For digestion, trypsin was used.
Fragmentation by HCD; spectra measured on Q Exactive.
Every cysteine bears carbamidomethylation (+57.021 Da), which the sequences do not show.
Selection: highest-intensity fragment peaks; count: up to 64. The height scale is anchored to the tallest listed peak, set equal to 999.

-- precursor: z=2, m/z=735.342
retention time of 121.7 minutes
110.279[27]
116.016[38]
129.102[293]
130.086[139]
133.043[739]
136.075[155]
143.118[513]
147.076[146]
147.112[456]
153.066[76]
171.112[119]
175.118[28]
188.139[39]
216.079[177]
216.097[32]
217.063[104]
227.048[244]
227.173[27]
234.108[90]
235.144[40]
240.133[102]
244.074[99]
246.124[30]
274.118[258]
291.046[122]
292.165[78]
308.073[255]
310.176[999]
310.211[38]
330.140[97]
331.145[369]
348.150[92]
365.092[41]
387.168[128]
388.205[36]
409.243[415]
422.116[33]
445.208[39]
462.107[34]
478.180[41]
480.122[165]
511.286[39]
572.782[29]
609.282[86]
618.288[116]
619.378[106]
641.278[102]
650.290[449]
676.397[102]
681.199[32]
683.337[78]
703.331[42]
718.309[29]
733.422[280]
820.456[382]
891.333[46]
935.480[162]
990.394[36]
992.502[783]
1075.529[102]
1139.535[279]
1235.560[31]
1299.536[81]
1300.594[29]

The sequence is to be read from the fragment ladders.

The precursor sits at m/z 735.342 with charge 2+, so the neutral mass is 1468.669 Da.

From the C-terminus, the y series, with water plus one proton (19.018) as its origin:
y1 147.112: +128.094 = K
y2 310.176: +163.064 = Y
y3 409.243: +99.067 = V
y5 619.378: +210.135 = possibly L/I + P (order not shown)
y6 676.397: +57.019 = G
y7 733.422: +57.025 = G
y8 820.456: +87.034 = S
y9 935.480: +115.024 = D
y10 992.502: +57.022 = G
y11 1139.535: +147.033 = M(+15.99)
How far from the last y ion to MH+? 330.14 = residues not identified by this step

Take a proton (1.007) as the start and read the b series from the N-terminus:
b2 171.112: +170.105 = possibly A + V, or G + L/I (order not shown)
b3 331.145: +160.033 = C(+57.02)
b4 478.180: +147.035 = M(+15.99)

That gives <170.105>CM[+15.9949]GDSGG<210.135>VYK; these steps do not settle the rest.

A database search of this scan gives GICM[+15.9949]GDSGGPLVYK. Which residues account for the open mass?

- GI: calculated 170.106, observed 170.105
- PL: calculated 210.137, observed 210.135
The whole peptide comes to 1468.669 Da, against 1468.669 measured.

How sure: 0.99
Fragment assignments:
129.10,y1-H2O
130.09,y1-NH3
133.04,immonium C(cam)
136.08,immonium Y
143.12,a2
147.11,y1
171.11,b2
292.17,y2-H2O
308.07,int(CM[+15.9949])
310.18,y2
310.21,int(PLV)
331.15,b3
365.09,int(CM[+15.9949]G)
409.24,y3
478.18,b4
480.12,int(CM[+15.9949]GD)
618.29,y12-CH4SO++
619.38,y5
641.28,y12-H2O++
650.29,y12++
676.40,y6
733.42,y7
820.46,y8
935.48,y9
992.50,y10
1139.54,y11